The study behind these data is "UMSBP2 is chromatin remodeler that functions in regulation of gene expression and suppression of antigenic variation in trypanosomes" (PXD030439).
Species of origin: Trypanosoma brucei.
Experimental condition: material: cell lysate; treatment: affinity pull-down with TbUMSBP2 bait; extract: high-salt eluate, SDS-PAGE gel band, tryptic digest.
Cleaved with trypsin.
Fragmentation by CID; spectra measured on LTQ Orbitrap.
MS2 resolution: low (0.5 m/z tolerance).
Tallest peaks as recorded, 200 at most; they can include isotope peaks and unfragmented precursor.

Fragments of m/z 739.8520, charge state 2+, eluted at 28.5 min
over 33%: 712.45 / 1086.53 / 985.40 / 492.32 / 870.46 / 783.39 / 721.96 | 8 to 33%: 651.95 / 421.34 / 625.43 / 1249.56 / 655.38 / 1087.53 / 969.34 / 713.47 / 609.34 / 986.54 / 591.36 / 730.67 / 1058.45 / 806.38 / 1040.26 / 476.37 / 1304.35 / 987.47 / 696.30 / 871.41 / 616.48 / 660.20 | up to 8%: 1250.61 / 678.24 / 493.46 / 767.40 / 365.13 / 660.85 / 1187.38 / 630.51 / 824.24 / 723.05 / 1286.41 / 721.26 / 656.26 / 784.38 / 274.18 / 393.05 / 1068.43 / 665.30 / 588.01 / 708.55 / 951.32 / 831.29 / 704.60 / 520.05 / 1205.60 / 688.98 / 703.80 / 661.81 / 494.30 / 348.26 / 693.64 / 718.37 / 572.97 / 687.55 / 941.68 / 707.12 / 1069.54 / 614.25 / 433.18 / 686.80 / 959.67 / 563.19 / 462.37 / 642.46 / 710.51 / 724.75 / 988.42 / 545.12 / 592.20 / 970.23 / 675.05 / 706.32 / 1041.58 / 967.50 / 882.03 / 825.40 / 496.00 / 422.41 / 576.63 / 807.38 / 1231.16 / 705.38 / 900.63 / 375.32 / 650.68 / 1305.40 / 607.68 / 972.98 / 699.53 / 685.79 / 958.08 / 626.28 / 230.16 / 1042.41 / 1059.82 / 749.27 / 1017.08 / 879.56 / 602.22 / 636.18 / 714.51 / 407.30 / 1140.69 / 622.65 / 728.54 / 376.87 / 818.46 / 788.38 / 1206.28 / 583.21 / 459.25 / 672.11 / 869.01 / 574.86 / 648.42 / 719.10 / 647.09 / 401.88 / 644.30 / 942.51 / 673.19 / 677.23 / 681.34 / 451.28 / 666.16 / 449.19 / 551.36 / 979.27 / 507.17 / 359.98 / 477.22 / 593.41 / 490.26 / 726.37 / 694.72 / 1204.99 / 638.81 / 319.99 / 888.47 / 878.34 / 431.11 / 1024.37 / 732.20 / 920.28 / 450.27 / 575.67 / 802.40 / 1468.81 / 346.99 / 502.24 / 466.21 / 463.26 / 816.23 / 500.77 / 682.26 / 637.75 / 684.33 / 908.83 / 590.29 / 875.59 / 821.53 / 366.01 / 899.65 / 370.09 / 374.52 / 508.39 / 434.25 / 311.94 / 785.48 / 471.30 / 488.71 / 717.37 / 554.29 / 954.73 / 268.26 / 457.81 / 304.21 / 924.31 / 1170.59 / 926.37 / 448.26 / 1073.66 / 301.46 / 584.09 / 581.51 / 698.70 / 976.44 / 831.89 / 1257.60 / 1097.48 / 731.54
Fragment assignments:
y(6)	712.45
y(10)	1086.53
y(9)	985.40
y(4)	492.32
y(8)	870.46
y(7)	783.39
y(12)-H2O++	651.95
y(3)	421.34
y(11)++	625.43
y(11)	1249.56
y(5)	655.38
y(10) M+1	1087.53
b(10)-H2O	969.34
y(6) M+1	713.47
b(6)	609.34
y(9) M+1	986.54
b(6)-H2O	591.36
precursor-H2O++	730.67
b(11)	1058.45
b(9)-H2O	806.38
b(5)-H2O	476.37
b(7)	696.30
y(8) M+1	871.41
y(11)-H2O++	616.48
y(11) M+1	1250.61
b(7)-H2O	678.24
y(4) M+1	493.46
b(8)	767.40
y(5) M+1	656.26
y(7) M+1	784.38
y(2)	274.18
b(12)	1205.60
b(6)-H2O M+1	592.20
b(10)-H2O M+1	970.23
y(9)-H2O	967.50
y(3) M+1	422.41
b(9)-H2O M+1	807.38
b(3)	230.16
b(8)-H2O	749.27
b(5)-H2O M+1	477.22
Assignment: TGAYTDSAGYAFVR
Match confidence: 0.99
Lower-ranked matches: none
Mods: none
Elemental formula: C66H95N17O22
Monoisotopic mass: 1477.6838 Da
Mass error: +3.8 ppm
Explained intensity: 62%
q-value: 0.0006
From protein: Alanine aminotransferase, putative (TB927.1.3950, Q4GYI2)
Residues: 186-199
Taxon: Trypanosoma brucei
Order taken from the database: T1-A3, V13-R14